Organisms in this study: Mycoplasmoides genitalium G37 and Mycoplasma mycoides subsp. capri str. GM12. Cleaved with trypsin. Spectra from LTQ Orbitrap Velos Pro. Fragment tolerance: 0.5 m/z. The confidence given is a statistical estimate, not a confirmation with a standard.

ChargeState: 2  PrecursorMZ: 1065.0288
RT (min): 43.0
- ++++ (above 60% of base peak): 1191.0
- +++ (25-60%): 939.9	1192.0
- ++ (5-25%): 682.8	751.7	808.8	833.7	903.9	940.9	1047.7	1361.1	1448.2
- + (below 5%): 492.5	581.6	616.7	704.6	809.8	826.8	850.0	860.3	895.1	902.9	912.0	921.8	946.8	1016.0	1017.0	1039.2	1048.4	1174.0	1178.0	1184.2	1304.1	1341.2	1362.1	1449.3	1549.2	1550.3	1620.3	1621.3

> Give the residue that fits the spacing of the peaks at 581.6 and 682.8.
The peaks are 101.2 apart, matching threonine (T) with residue mass 101.0.

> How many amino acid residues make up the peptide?
20 residues.

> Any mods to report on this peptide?
Yes, this peptide has cyclisation to pyroglutamate on the N-terminus.

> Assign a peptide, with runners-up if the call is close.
{"[-17.0265]-QIVSVATSGIPFLENDDANR": "secure"}

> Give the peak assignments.
492.5 → b5-H2O
581.6 → b6
682.8 → b7
704.6 → y6
751.7 → b8-H2O
808.8 → b9-H2O
826.8 → b9
833.7 → y7
860.3 → y16 2+
903.9 → y17 2+
921.8 → b10-H2O
939.9 → b10
940.9 → b10 iso1
946.8 → y8
1191.0 → y10
1192.0 → y10 iso1
1361.1 → y12
1362.1 → y12 iso1

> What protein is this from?
DNA-directed RNA polymerase subunit beta (rpoB, Q6MRX6, Mycoplasma mycoides), residues 697 to 716.

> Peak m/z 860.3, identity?
m/z: 860.3 | Ion: y16 2+ | Description: the last 16 residues (VATSGIPFLENDDANR), charge 2+